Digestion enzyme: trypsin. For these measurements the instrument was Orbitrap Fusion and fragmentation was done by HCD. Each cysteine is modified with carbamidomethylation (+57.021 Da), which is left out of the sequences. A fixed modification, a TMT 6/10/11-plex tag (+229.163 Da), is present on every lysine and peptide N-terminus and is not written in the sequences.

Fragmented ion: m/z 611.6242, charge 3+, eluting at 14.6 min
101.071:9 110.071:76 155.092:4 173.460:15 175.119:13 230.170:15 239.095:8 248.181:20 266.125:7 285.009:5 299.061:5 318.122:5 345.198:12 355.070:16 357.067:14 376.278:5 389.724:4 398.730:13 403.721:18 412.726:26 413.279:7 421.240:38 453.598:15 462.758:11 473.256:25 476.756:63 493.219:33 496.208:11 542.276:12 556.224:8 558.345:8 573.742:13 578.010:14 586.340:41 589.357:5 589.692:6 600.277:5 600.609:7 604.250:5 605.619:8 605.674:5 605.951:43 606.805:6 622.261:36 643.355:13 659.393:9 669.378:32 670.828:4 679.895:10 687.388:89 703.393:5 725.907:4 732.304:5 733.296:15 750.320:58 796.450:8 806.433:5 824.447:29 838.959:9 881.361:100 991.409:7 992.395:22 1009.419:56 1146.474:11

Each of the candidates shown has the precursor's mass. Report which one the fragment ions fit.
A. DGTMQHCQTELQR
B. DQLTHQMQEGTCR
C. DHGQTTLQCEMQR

Answer: B
How many b and y ions does each candidate match? 3 for A, 17 for B and 2 for C.

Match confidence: confident, 99%
Marked peaks:
881.361	y7
687.388	b4
110.071	H immonium
476.756	b6^2
750.320	y6
1009.419	y8
605.951	prec-NH3^3
586.340	b3
622.261	y5
493.219	y4
669.378	b4-H2O
824.447	b5
412.726	b5^2
473.256	b2
992.395	y8-NH3
403.721	b5-H2O^2
230.170	cleaved tag
733.296	y6-NH3
573.742	y9^2
175.119	y1
345.198	b1
542.276	b7^2
496.208	y8-H2O^2
1146.474	y9
659.393	a4
101.071	Q immonium
796.450	a5
558.345	a3
605.619	prec-H2O^3
266.125	int HQ
991.409	y8-H2O
806.433	b5-H2O
732.304	y6-H2O
318.122	y2-NH3
604.250	y5-H2O
670.828	b9^2